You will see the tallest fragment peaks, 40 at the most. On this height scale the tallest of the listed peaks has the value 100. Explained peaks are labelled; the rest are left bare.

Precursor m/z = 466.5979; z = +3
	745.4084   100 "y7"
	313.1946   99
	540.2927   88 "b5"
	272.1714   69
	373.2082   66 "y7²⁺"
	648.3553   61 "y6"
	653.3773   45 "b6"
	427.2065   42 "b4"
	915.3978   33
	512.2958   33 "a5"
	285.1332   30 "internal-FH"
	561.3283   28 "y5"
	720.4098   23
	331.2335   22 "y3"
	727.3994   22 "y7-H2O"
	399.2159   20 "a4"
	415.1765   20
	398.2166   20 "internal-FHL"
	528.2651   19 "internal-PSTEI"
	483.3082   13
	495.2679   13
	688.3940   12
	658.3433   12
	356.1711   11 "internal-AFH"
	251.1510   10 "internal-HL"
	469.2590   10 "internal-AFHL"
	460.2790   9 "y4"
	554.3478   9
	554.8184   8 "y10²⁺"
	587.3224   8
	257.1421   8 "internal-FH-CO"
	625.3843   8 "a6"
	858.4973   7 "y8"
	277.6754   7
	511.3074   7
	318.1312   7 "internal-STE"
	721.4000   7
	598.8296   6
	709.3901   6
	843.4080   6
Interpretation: AAFHLIPSTEIAK
ID confidence: high
Competing matches: none close
PTMs: none
Calculated mass: 1396.7715 Da
Intensity explained: 66%
Backbone bonds with an ion: 8 of 12
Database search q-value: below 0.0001
Species: Myxococcus xanthus
Observed mass: 1396.772 Da
Order not fixed by the main ion series: A1-F3, I11-K13

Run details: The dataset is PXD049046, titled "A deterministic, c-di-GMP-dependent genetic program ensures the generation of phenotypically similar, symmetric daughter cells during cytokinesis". Material from Myxococcus xanthus was analysed. Sample details: material: cells; treatment: biotin 100 µM and cephalexin 35 µg/ml; time: 4 h; medium: 1% CTT liquid medium; extract: streptavidin enrichment of biotinylated proteins, on-bead tryptic digest. The enzyme used for digestion was trypsin. Instrument: Orbitrap Exploris 480; fragmentation: HCD.